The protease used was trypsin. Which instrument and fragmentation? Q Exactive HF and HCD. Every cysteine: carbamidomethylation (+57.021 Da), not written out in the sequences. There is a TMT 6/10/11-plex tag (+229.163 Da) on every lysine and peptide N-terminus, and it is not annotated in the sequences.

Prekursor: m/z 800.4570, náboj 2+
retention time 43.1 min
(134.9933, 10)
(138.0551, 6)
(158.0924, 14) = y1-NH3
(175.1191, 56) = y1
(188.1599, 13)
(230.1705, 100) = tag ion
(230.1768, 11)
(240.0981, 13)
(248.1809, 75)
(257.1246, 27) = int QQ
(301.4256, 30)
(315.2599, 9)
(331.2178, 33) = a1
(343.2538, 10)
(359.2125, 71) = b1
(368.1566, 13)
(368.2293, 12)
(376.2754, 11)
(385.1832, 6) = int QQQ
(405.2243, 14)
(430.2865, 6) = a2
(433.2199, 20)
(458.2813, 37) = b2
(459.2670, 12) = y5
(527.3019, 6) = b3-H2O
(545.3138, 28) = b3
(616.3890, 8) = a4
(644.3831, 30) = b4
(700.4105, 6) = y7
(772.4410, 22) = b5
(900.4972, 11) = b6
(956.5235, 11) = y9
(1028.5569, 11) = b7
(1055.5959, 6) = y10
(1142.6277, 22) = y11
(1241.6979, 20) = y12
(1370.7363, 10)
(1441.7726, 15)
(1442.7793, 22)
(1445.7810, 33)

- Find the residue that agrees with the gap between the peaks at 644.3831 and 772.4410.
  The gap is 128.0579, which matches glutamine (Q), residue mass 128.0586.

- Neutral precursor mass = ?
  A neutral mass of 1598.899 Da follows from (m/z − 1.00728) × 2.

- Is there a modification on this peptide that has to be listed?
  No, none to report.

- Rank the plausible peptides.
  EVSVQQQIAAAAR [99%]

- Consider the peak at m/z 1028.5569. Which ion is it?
  m/z 1028.5569 corresponds to b7, i.e. the first 7 residues (EVSVQQQ), charge 1+.